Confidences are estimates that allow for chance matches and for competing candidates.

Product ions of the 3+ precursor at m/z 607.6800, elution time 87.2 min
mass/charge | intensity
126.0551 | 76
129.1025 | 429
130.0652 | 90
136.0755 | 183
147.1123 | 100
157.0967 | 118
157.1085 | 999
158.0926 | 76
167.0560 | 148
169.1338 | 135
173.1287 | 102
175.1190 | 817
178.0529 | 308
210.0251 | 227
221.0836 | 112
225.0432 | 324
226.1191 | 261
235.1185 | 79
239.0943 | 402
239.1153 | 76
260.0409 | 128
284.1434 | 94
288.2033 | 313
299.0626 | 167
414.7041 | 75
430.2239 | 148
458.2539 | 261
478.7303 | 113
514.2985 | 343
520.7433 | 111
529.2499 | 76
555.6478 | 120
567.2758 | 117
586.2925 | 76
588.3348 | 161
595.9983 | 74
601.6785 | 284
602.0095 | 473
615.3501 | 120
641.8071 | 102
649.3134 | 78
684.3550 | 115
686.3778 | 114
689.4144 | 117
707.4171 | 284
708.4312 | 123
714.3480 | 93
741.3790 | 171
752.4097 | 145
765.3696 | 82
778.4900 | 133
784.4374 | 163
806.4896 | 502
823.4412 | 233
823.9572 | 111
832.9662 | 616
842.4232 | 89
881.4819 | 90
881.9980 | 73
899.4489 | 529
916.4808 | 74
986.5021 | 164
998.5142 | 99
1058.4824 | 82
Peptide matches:
1. RPPVLGSVVGTGSRPWR (confidence 0.99)
Modified residues: none
Molecular formula: C81H133N27O21
Theoretical neutral mass: 1820.0169 Da
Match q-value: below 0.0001
Protein: tRNA/rRNA methyltransferase SpoU type domain-containing protein (LtaPh_2418100, A0A640KIY7)
Position in protein: 15-31
Observed mass: 1820.018 Da
Residues whose order the peaks leave open: P3-V4, L5-S7, T11-R14, P15-W16
Fragment annotation: y1-H2O (157.1085) | y1-NH3 (158.0926) | y1 (175.1190) | y7++ (430.2239) | y3 (458.2539) | y16+++ (555.6478) | prec-H2O+++ (601.6785) | prec-NH3+++ (602.0095) | y5-NH3 (684.3550) | y13++ (686.3778) | b7-H2O (689.4144) | b7 (707.4171) | y6-NH3 (741.3790) | a8 (778.4900) | y15++ (784.4374) | b8 (806.4896) | b16++ (823.9572) | y16++ (832.9662) | y7-NH3 (842.4232) | y8-NH3 (899.4489) | y8 (916.4808) | y9-NH3 (998.5142)

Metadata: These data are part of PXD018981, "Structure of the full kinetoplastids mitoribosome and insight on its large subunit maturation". The study's record names Leishmania tarentolae and Trypanosoma cruzi cruzi. Proteins were digested with trypsin. Mass spectrometer Q Exactive, fragmentation HCD.